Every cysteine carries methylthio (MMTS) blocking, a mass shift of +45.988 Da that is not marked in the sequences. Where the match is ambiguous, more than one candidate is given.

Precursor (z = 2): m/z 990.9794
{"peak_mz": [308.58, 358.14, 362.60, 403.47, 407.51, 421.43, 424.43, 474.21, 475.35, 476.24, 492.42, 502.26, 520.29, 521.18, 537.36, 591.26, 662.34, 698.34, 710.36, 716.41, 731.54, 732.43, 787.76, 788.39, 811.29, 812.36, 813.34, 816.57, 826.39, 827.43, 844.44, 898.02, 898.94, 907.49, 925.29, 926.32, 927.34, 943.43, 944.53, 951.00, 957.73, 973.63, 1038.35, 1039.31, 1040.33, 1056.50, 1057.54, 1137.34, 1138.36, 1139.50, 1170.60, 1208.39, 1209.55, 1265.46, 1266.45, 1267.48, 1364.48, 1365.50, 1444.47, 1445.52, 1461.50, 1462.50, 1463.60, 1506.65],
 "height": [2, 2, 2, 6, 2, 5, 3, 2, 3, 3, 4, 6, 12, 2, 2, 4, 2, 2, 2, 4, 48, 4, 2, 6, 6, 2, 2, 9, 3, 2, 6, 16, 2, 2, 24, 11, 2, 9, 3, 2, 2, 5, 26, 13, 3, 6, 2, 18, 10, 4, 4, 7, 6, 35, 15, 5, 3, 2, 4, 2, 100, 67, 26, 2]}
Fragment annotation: 476.24 y5, 502.26 b5-18, 520.29 b5, 521.18 b5+i, 591.26 y6, 662.34 y7, 698.34 b7-18, 716.41 b7, 731.54 y15^2, 811.29 y8, 812.36 y8+i, 816.57 y17^2 or a9, 826.39 b9-18, 844.44 b9, 898.02 y18^2, 925.29 y9, 926.32 y9+i, 943.43 b10, 944.53 b10+i, 1038.35 y10, 1039.31 y10+i, 1056.50 b11, 1057.54 b11+i, 1137.34 y11, 1138.36 y11+i, 1170.60 b12, 1208.39 y12, 1209.55 y12+i, 1265.46 y13, 1266.45 y13+i, 1364.48 y14, 1365.50 y14+i, 1444.47 y15-17, 1445.52 y15-17+i, 1461.50 y15, 1462.50 y15+i
Putative peptide: VSYGLPVGAVINCADNTGGK
Confidence in the match: firm
PTMs: only the fixed ones; Elemental formula: C84H137N23O28S2; Explained intensity: 82%; Bond coverage: 12 of 19; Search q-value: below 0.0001; Taxon: Bemisia tabaci; Stretches of unproven order: V1-S2, Y3-L5, N16-K20

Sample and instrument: Source organism: Bemisia tabaci. Sample conditions: material: whole adult insects; medium: cotton seedlings. The proteins were cleaved with trypsin. Acquired on LTQ Orbitrap Velos. Low-resolution MS/MS; allow 0.5 m/z on fragment masses.